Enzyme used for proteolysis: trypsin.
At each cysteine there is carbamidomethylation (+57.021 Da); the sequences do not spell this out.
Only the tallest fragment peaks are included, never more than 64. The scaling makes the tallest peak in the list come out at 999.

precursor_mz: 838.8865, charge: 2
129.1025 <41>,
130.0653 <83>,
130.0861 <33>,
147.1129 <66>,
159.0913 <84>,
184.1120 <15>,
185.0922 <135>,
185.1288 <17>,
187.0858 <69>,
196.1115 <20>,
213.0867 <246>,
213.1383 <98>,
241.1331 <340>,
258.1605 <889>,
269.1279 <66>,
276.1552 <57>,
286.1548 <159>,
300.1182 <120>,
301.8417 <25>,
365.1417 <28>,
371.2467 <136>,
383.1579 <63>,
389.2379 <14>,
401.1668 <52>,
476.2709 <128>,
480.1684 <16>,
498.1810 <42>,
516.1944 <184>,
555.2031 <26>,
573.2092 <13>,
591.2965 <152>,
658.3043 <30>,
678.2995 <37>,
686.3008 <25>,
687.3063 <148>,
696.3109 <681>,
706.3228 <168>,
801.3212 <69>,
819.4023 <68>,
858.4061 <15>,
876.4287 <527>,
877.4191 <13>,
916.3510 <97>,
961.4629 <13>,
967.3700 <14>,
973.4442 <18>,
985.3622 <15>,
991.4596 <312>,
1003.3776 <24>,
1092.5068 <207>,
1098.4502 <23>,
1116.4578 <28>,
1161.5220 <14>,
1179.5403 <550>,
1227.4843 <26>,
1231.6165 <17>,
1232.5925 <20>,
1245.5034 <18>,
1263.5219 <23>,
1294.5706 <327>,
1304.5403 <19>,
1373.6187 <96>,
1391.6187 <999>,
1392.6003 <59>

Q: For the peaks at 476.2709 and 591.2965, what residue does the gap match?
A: Here the gap is 115.0256, a match for aspartate (D) with its residue mass of 115.0269.

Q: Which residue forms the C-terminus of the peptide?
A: K, that is, lysine.

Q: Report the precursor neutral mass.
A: 1675.758 Da; that is (m/z − 1.00728) times 2.

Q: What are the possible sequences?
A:
- WVPDSTDGLDDSLEK - confident

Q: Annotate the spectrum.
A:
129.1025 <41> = y1-H2O,
130.0653 <83> = unknown,
130.0861 <33> = y1-NH3,
147.1129 <66> = y1,
159.0913 <84> = Imm-W,
184.1120 <15> = unknown,
185.0922 <135> = internal PD-CO,
185.1288 <17> = unknown,
187.0858 <69> = unknown,
196.1115 <20> = unknown,
213.0867 <246> = internal PD,
213.1383 <98> = unknown,
241.1331 <340> = unknown,
258.1605 <889> = a2,
269.1279 <66> = unknown,
276.1552 <57> = y2,
286.1548 <159> = b2,
300.1182 <120> = internal PDS,
301.8417 <25> = unknown,
365.1417 <28> = unknown,
371.2467 <136> = unknown,
383.1579 <63> = unknown,
389.2379 <14> = y3,
401.1668 <52> = internal PDST,
476.2709 <128> = y4,
480.1684 <16> = unknown,
498.1810 <42> = unknown,
516.1944 <184> = internal PDSTD,
555.2031 <26> = unknown,
573.2092 <13> = unknown,
591.2965 <152> = y5,
658.3043 <30> = unknown,
678.2995 <37> = unknown,
686.3008 <25> = unknown,
687.3063 <148> = y13-H2O(2+),
696.3109 <681> = y13(2+),
706.3228 <168> = y6,
801.3212 <69> = unknown,
819.4023 <68> = y7,
858.4061 <15> = unknown,
876.4287 <527> = y8,
877.4191 <13> = unknown,
916.3510 <97> = unknown,
961.4629 <13> = unknown,
967.3700 <14> = unknown,
973.4442 <18> = y9-H2O,
985.3622 <15> = unknown,
991.4596 <312> = y9,
1003.3776 <24> = unknown,
1092.5068 <207> = y10,
1098.4502 <23> = unknown,
1116.4578 <28> = unknown,
1161.5220 <14> = y11-H2O,
1179.5403 <550> = y11,
1227.4843 <26> = unknown,
1231.6165 <17> = unknown,
1232.5925 <20> = unknown,
1245.5034 <18> = unknown,
1263.5219 <23> = unknown,
1294.5706 <327> = y12,
1304.5403 <19> = unknown,
1373.6187 <96> = y13-H2O,
1391.6187 <999> = y13,
1392.6003 <59> = unknown

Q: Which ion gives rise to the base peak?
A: The ion observed at m/z 1391.6187 is y13. It represents the last 13 residues (PDSTDGLDDSLEK), charge 1+.